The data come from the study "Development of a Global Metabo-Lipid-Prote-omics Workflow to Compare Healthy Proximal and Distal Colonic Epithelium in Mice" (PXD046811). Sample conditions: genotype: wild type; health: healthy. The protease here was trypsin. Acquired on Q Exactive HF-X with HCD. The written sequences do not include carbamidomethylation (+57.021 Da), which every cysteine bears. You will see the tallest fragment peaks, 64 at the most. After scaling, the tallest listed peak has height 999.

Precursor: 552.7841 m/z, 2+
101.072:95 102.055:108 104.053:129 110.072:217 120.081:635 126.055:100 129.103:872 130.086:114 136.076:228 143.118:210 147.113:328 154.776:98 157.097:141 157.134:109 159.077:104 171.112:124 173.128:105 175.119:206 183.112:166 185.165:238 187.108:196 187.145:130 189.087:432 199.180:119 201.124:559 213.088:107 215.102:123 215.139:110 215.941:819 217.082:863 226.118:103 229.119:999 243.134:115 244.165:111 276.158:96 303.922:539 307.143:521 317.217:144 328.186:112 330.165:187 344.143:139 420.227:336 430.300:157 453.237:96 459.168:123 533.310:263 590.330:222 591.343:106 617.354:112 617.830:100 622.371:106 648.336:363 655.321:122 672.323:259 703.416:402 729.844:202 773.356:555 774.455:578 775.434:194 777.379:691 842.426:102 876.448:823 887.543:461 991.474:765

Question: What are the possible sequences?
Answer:
  IDVEDILCK (confidence 99%)

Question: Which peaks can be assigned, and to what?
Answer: 147.11 = y1+, 307.14 = y2+, 420.23 = y3+, 533.31 = y4+, 648.34 = y5+, 777.38 = y6+, 876.45 = y7+, 991.47 = y8+, 229.12 = b2+, 328.19 = b3+, 129.10 = y1-H2O+, 130.09 = y1-NH3+, 201.12 = a2+, 344.14 = internal DVE, 459.17 = internal DVED, 102.06 = imm. E

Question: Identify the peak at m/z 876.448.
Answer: m/z 876.448 = y7+; the last 7 residues (VEDILCK), charge 1+.

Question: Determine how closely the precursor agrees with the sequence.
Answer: The error is +0.3 ppm relative to the theoretical m/z of 552.7839.

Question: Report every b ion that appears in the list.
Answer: b2 and b3.

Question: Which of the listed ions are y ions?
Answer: y1, y2, y3, y4, y5, y6, y7 and y8.